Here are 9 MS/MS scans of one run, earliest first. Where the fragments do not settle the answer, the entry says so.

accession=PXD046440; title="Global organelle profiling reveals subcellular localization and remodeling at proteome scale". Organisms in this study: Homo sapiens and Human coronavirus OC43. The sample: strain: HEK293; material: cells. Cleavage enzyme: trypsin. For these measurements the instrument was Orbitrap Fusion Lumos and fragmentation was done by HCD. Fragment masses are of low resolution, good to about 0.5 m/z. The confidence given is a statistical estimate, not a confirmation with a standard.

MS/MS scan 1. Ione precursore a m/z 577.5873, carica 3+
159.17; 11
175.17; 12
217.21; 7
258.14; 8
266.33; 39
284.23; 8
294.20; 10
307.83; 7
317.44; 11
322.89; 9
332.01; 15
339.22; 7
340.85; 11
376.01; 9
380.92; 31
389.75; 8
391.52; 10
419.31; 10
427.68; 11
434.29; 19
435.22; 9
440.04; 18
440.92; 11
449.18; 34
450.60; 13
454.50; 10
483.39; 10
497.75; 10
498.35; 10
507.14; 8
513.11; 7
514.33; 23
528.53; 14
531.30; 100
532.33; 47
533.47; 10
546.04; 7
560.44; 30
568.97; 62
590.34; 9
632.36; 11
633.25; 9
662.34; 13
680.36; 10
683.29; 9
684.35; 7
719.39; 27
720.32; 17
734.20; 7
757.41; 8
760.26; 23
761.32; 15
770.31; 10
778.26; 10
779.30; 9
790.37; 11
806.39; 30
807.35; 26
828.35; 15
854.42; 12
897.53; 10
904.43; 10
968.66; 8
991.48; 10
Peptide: RHSS[Phospho]ETFSSTPSATR
Confidence: 55%
Other contenders: RHS[Phospho]SETFSSTPSATR, probability 40%
Ion assignments, taking the likeliest candidate: 175.17 = y1 | 434.29 = y4 | 531.30 = y5 | 632.36 = y6 | 806.39 = y8 | 294.20 = b2 | 339.22 = b5++ | 778.26 = b6 | 389.75 = b6++ | 258.14 = y2-H2O | 514.33 = y5-NH3 | 307.83 = y6-H2O++ | 680.36 = b6-H3PO4 | 760.26 = b6-H2O | 340.85 = b6-H3PO4++ | 497.75 = b8-H2O++ | 266.33 = y5++ or a2 | 719.39 = y7 or y13++ | 532.33 = y5 isotope

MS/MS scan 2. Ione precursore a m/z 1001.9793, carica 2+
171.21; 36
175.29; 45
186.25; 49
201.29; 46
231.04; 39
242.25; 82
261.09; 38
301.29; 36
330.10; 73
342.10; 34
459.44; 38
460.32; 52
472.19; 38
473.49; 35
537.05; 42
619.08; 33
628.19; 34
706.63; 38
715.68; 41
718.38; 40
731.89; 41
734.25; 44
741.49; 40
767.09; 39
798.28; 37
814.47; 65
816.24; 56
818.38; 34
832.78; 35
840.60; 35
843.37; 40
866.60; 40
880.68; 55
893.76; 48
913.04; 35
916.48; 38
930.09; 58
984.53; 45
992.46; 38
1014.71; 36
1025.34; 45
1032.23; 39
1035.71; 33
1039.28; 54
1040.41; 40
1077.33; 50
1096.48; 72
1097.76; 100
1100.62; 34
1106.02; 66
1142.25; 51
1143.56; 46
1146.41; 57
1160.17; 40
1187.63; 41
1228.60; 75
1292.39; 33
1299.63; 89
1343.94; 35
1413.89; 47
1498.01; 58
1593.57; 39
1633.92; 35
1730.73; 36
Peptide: LQQGYNAMGFSQ[Deamidated]GGQFLR
Confidence: 50%
Other contenders: LQQGYNAMGFSQGGQ[Deamidated]FLR, probability 40%
Ion assignments, taking the likeliest candidate: 175.29 = y1 | 893.76 = y8 | 1097.76 = y10 | 1228.60 = y11 | 1299.63 = y12 | 1413.89 = y13 | 1633.92 = y15 | 242.25 = b2

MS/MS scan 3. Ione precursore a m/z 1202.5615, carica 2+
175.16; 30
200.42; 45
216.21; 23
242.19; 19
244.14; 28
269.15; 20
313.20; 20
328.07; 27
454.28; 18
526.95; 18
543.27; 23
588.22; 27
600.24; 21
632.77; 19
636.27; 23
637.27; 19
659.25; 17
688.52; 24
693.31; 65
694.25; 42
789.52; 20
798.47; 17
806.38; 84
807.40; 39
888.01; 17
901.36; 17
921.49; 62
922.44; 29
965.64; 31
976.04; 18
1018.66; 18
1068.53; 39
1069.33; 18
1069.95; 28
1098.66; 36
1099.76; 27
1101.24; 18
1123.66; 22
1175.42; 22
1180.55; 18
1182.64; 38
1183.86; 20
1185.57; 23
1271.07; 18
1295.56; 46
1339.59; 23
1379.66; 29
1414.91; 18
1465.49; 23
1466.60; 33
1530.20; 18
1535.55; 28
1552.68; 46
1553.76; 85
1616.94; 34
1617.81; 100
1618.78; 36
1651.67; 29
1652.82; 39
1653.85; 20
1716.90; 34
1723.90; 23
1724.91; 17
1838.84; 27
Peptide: AQSSQDAVSSM[Oxidation]NLFDLGGQYLR selected as M+1
Confidence: 75%
Other contenders: AQSSQDAVSSM[Oxidation]N[Deamidated]LFDLGGQYLR, probability 10%
Ion assignments, taking the likeliest candidate: 175.16 = y1 | 636.27 = y5 | 693.31 = y6 | 806.38 = y7 | 921.49 = y8 | 1068.53 = y9 | 1295.56 = y11 | 1616.94 = y14 | 688.52 = b7 | 789.52 = y7-NH3 | 269.15 = b3-H2O | 600.24 = b6-NH3 | 1465.49 = b14-NH3 | 807.40 = y7 isotope | 922.44 = y8 isotope

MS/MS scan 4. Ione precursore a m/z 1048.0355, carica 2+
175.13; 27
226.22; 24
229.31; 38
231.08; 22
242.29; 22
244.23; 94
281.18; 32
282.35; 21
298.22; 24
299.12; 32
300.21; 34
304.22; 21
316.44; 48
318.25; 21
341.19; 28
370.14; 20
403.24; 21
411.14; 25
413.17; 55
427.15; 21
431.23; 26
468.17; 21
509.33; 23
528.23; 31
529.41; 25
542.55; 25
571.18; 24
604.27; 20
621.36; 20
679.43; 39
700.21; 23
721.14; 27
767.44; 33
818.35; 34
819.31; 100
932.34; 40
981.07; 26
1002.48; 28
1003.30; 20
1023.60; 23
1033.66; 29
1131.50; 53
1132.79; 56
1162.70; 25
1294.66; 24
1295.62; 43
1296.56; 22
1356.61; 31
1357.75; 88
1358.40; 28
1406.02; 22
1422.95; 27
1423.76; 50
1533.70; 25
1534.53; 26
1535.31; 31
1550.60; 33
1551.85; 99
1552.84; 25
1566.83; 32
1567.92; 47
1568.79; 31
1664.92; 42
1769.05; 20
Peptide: TESLIQQYEAISLLN[Deamidated]SER
Confidence: 80%
Ion assignments: 175.13 = y1 | 304.22 = y2 | 819.31 = y7 | 932.34 = y8 | 1132.79 = y10 | 1295.62 = y11 | 1423.76 = y12 | 1551.85 = y13 | 1664.92 = y14 | 231.08 = b2 | 318.25 = b3 | 431.23 = b4 | 300.21 = b3-H2O | 413.17 = b4-H2O | 403.24 = a4 | 1296.56 = y11 isotope | 1552.84 = y13 isotope

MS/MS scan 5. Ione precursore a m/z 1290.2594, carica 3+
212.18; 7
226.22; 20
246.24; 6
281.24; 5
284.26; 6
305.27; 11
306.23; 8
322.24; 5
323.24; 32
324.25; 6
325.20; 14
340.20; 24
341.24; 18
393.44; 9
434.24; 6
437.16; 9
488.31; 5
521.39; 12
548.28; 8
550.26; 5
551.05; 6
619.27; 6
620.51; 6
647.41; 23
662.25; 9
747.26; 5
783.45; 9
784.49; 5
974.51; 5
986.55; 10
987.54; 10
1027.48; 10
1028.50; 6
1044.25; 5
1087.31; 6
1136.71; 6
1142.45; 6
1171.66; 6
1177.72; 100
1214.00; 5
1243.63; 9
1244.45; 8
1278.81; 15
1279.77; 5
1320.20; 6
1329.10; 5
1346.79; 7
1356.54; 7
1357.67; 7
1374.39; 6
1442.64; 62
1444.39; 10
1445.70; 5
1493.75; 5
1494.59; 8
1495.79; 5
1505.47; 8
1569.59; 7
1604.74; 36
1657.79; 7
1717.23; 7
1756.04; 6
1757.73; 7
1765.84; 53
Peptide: unknown

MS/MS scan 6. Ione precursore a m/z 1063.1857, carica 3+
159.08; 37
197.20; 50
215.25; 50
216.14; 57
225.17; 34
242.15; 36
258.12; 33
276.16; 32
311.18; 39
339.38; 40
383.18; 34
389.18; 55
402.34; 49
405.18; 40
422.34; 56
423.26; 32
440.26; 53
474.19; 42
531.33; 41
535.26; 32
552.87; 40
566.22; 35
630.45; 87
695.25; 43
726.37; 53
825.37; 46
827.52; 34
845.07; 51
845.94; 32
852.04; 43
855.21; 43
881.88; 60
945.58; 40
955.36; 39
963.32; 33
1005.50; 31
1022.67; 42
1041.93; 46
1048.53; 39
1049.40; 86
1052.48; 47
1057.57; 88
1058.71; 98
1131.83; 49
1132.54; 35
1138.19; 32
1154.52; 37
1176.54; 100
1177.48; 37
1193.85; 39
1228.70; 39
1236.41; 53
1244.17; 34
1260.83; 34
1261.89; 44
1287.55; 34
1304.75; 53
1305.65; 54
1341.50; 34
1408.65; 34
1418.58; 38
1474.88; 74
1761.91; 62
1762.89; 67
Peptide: ELNTLC[Carbamidomethyl]SELHVEPFQEEGETTILQLEK selected as M+1
Confidence: 80%
Other contenders: ELNTLC[Carbamidomethyl]SELHVEPFQ[Deamidated]EEGETTILQLEK, probability 5%
Ion assignments, taking the likeliest candidate: 276.16 = y2 | 389.18 = y3 | 630.45 = y5 | 945.58 = y8 | 1131.83 = y10 | 1260.83 = y11 | 1761.91 = y15 | 881.88 = y15++ | 1228.70 = y21++ | 215.25 = a2 | 1762.89 = y15 isotope

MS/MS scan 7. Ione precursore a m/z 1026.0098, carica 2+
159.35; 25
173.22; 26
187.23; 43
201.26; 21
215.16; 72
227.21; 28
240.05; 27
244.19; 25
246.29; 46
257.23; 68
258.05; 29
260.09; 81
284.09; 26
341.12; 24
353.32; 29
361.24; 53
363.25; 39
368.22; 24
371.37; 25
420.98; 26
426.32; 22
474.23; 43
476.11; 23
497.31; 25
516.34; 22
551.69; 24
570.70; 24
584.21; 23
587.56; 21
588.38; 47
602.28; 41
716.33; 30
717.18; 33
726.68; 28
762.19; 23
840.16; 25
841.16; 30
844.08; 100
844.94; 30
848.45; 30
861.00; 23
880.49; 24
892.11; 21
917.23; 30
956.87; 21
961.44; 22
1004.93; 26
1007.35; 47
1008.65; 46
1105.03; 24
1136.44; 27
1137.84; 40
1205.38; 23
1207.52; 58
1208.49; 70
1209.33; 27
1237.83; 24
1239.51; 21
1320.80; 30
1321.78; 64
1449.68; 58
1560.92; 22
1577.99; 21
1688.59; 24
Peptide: DVMQQQ[Deamidated]LAEYQELLDVK
Confidence: 45%
Other contenders: DVMQQQLAEYQELLDVK selected as M+1, probability 25%; DVMQQQLAEYQ[Deamidated]ELLDVK, probability 20%
Ion assignments, taking the likeliest candidate: 246.29 = y2 | 361.24 = y3 | 587.56 = y5 | 716.33 = y6 | 1007.35 = y8 | 1136.44 = y9 | 1320.80 = y11 | 1449.68 = y12 | 1577.99 = y13 | 215.16 = b2 | 602.28 = b5 | 584.21 = b5-H2O | 187.23 = a2 | 474.23 = b4 or y4 | 1207.52 = y10 or b10

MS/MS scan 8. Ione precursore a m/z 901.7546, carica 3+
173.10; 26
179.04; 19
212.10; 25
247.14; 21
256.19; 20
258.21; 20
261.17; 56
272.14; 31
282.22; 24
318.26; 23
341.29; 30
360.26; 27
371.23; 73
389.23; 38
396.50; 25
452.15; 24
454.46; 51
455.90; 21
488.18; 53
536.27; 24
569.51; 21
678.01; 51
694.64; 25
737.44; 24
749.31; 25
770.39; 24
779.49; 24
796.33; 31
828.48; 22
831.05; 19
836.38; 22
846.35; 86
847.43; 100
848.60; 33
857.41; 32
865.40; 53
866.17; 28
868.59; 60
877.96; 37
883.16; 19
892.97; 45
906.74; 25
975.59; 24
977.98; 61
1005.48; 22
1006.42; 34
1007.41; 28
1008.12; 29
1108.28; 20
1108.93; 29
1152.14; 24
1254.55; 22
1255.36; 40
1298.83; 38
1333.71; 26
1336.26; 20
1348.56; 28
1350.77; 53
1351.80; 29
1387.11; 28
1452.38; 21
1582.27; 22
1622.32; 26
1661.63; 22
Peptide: DTTAVPYVFQ[Deamidated]DDPYLMPASSLESR
Confidence: 25%
Other contenders: DTTAVPYVFQDDPYLMPASSLESR selected as M+1, probability 10%
Ion assignments, taking the likeliest candidate: 749.31 = y7 | 846.35 = y8 | 1350.77 = y12 | 1108.93 = y19++ | 318.26 = b3 | 389.23 = b4 | 488.18 = b5 | 847.43 = b8 | 977.98 = b17++ | 828.48 = y8-H2O | 371.23 = b4-H2O | 848.60 = b8 isotope | 1351.80 = y12 isotope

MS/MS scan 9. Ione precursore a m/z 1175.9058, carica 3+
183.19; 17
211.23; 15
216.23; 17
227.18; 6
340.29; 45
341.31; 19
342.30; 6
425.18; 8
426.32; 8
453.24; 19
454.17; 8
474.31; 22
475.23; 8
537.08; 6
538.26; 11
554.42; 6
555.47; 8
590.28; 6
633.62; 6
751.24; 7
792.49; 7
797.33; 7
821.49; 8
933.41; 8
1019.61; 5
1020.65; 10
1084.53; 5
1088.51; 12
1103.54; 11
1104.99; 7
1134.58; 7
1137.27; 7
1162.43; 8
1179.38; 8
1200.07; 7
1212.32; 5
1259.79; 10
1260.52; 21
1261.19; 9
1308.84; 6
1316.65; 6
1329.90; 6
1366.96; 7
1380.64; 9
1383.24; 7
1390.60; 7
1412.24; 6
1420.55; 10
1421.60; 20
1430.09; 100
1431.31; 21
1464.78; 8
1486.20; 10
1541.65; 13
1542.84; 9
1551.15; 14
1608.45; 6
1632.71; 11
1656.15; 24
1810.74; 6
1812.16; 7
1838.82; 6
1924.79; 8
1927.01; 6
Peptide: SQPIEIPELPVFHLN[Deamidated]SSGTNTEDSELTDWLR
Confidence: 60%
Other contenders: SQPIEIPELPVFHLNSSGTN[Deamidated]TEDSELTDWLR, probability 30%
Ion assignments, taking the likeliest candidate: 474.31 = y3 | 1019.61 = y8 | 1134.58 = y9 | 1810.74 = y16 | 1088.51 = y19++ | 1162.43 = y20++ | 1260.52 = y22++ | 1316.65 = y23++ | 1430.09 = y25++ | 1486.20 = y26++ | 1551.15 = y27++ | 1656.15 = y29++ | 216.23 = b2 | 555.47 = b5 | 1541.65 = y27-H2O++ | 538.26 = b5-NH3 | 475.23 = y3 isotope